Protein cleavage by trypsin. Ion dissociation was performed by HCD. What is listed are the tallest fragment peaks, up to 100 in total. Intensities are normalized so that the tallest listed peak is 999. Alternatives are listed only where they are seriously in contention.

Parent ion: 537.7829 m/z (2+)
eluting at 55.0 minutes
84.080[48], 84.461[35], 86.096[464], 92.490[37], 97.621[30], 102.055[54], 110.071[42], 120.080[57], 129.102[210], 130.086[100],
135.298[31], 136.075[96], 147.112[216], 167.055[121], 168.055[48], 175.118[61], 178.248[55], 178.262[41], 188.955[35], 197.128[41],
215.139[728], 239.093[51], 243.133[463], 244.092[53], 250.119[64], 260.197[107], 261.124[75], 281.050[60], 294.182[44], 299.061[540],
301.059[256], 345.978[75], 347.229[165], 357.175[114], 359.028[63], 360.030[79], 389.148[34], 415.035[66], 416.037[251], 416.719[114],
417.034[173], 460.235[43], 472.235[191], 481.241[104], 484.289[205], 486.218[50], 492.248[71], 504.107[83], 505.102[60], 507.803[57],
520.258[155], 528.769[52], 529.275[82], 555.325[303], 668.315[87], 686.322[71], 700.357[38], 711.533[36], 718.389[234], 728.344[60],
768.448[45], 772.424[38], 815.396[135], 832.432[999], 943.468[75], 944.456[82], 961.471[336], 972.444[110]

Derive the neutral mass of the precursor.
With 1.00728 as the proton mass, (m/z − 1.00728) × 2 = 1073.551 Da.

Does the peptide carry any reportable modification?
No, there is none to report.

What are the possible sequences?
1. LENYAHSLK [0.99]

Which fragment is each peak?
* 832.432 = y7
* 215.139 = a2
* 86.096 = imm L/I
* 243.133 = b2
* 961.471 = y8
* 555.325 = y5
* 718.389 = y6
* 147.112 = y1
* 129.102 = y1-H2O
* 484.289 = y4
* 472.235 = y8-H2O++
* 347.229 = y3
* 815.396 = y7-NH3
* 357.175 = b3
* 416.719 = y7++
* 260.197 = y2
* 481.241 = y8++
* 130.086 = y1-NH3
* 136.075 = imm Y
* 529.275 = precursor-NH3++
* 944.456 = y8-NH3
* 943.468 = y8-H2O
* 728.344 = b6
* 102.055 = imm E
* 244.092 = int. EN
* 84.080 = imm K-NH3
* 110.071 = imm H

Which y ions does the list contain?
y1, y2, y3, y4, y5, y6, y7 and y8.